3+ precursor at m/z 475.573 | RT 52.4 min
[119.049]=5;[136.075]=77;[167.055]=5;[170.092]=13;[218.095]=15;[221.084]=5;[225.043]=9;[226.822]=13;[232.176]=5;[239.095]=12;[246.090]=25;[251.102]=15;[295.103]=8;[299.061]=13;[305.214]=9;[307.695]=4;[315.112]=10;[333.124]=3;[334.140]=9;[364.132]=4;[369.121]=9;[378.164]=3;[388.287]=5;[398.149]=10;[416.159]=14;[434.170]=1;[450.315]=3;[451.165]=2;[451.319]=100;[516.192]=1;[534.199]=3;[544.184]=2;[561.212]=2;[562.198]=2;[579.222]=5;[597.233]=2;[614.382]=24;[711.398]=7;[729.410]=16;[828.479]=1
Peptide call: NMSTYVDYK[TMTpro]
Certainty: 99%
Calculated mass: 1423.6978 Da
Share of listed intensity explained: 68%
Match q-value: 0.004
Annotation: 136.08 Imm-Y, 218.10 a2, 246.09 b2, 305.21 cleaved tag, 307.70 y2^2+, 315.11 b3-18, 333.12 b3, 378.16 internal YVD, 416.16 b4-18, 434.17 b4, 451.32 y1, 579.22 b5-18, 597.23 b5, 614.38 y2, 711.40 y3-18, 729.41 y3, 828.48 y4

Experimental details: Proteins were subjected to digestion with trypsin. Instrument of acquisition: Orbitrap Fusion Lumos.